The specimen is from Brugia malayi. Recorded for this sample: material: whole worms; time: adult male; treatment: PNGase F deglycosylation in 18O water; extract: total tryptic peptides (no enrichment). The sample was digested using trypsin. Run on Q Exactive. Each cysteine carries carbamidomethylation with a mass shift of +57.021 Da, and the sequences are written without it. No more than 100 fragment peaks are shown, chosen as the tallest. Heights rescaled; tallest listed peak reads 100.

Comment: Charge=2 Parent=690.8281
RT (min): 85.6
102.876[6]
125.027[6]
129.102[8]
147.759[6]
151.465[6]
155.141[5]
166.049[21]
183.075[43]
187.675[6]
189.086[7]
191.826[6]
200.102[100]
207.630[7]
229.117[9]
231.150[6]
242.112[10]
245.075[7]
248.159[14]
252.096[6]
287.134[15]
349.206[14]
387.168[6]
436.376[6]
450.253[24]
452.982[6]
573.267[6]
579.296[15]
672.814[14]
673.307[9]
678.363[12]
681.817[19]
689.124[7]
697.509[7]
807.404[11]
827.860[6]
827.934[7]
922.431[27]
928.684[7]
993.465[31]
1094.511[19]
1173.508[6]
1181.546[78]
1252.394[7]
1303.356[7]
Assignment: AQSTADEVETTTK (confidence 0.99)
PTMs: none | Share of listed intensity explained: 70% | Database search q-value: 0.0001 | Source protein: Bm2798 (Bm2798, A0A0J9Y6K8)
Identified fragments: 129.102 (y1-H2O), 183.075 (b2-NH3), 189.086 (internal-ST), 200.102 (b2), 229.117 (internal-EV), 245.075 (internal-DE), 248.159 (y2), 287.134 (b3), 349.206 (y3), 450.253 (y4), 579.296 (y5), 678.363 (y6), 681.817 (precursor-H2O^2+), 807.404 (y7), 922.431 (y8), 993.465 (y9), 1094.511 (y10), 1181.546 (y11)